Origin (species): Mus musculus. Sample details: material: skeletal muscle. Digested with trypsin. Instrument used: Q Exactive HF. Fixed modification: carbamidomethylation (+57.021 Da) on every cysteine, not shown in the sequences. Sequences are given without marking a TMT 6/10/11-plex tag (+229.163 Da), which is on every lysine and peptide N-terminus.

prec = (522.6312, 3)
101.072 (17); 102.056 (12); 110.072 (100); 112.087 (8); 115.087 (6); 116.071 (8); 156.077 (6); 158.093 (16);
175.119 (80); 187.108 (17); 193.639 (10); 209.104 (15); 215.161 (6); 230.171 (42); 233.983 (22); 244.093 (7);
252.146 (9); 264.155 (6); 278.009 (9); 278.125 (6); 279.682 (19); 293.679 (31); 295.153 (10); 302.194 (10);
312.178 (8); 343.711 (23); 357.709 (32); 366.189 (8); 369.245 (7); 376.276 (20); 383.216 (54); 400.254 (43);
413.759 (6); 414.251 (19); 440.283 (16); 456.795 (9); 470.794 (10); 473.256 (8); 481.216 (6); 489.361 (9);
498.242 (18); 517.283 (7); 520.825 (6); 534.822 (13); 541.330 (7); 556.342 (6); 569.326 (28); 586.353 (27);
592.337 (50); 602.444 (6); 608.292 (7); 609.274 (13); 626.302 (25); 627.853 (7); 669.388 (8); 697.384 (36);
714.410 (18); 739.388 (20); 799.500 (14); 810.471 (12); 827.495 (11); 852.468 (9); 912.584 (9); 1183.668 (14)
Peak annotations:
| m/z | ion |
|---|---|
| 175.12 | y1 +R |
| 312.18 | y2 +H |
| 383.22 | y3 +A |
| 498.24 | y4 +D |
| 626.30 | y5 +Q |
| 739.39 | y6 +L |
| 852.47 | y7 +L |
| 193.64 | b1 2+ +R |
| 586.35 | b3 +AE |
| 293.68 | b3 2+ |
| 714.41 | b4 +Q |
| 357.71 | b4 2+ |
| 827.50 | b5 +L |
| 414.25 | b5 2+ |
| 470.79 | b6 2+ +L |
| 534.82 | b7 2+ +Q |
| 1183.67 | b8 +D |
| 592.34 | b8 2+ |
| 627.85 | b9 2+ +A |
| 158.09 | y1-NH3 |
| 295.15 | y2-NH3 |
| 366.19 | y3-NH3 |
| 481.22 | y4-NH3 |
| 608.29 | y5-H2O |
| 609.27 | y5-NH3 |
| 440.28 | b2-NH3 |
| 569.33 | b3-NH3 |
| 697.38 | b4-NH3 |
| 810.47 | b5-NH3 |
| 799.50 | a5 |
| 209.10 | internal-AH |
| 244.09 | internal-QD |
| 101.07 | immonium Q |
| 102.06 | immonium E |
| 110.07 | immonium H |
| 112.09 | immonium R-NH3 |
| 230.17 | intact tag |
Suggested sequence: RAEQLLQDAHR
Chance of being right: 99%
Competing matches: none found
Modifications: only the fixed ones; Matched intensity: 73%; Protein: Laminin subunit beta-2 (Lamb2, Q61292); Residues: 1583-1593; Residues the ladder does not order: A2-E3